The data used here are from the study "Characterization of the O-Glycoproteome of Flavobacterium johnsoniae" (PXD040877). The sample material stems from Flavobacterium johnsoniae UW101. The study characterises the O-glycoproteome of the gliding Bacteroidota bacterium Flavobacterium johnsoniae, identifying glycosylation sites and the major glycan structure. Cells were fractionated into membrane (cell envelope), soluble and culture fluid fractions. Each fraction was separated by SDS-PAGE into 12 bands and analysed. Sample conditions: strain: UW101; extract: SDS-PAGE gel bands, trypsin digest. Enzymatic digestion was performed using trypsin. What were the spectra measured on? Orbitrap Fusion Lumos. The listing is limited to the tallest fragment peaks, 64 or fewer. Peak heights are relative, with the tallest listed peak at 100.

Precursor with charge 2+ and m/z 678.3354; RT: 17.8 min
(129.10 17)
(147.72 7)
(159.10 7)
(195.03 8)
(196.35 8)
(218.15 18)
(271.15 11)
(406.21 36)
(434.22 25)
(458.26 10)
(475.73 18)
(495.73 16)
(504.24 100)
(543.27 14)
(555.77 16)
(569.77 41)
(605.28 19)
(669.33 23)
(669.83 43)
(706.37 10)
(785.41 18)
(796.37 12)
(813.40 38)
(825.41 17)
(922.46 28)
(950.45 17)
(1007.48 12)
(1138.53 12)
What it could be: {"RNYPPGQHGMAK": "secure"}
Mods: none | Precursor mass error: -0.1 ppm | Bond coverage: 8 of 11 | Protein: Small ribosomal subunit protein uS4 (rpsD, A5FN16) | Species: Flavobacterium johnsoniae | Observed mass: 1354.656 Da | Residues the ladder does not order: R1-N2, P5-Q7
Ion assignments:
218.15,y2
406.21,y4
543.27,y5
825.41,y8
922.46,y9
271.15,b2
434.22,b3
813.40,b7
950.45,b8
475.73,b8 2+
1007.48,b9
504.24,b9 2+
1138.53,b10
569.77,b10 2+
605.28,b11 2+
129.10,y1-H2O
796.37,b7-NH3
495.73,b9-NH3 2+
785.41,a7
669.33,parent-H2O 2+
669.83,parent-NH3 2+